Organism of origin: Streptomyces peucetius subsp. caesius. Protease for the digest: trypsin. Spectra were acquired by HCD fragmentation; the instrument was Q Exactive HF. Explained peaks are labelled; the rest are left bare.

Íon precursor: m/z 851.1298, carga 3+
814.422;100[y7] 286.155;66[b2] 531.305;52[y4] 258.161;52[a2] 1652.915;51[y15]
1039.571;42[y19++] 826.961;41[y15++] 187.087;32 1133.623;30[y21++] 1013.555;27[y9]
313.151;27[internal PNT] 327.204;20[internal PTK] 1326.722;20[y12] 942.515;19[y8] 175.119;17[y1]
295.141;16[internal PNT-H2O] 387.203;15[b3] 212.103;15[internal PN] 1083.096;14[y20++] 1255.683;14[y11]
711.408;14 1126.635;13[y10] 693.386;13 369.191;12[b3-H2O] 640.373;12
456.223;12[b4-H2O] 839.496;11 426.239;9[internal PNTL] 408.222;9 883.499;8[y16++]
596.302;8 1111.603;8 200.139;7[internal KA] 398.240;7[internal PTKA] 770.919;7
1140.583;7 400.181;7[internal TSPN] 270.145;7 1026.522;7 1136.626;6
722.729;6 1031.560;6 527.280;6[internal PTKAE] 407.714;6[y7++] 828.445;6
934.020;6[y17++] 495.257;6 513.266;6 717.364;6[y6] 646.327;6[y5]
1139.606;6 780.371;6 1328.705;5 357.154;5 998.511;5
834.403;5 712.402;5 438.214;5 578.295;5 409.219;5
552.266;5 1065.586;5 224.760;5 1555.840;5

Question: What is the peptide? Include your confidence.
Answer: VWTSPNTLPTKAEIAKPADWVAR
Estimated confidence: 0.99

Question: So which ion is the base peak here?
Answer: m/z 814.422 is assigned as y7, that is, the last 7 residues (PADWVAR), charge 1+.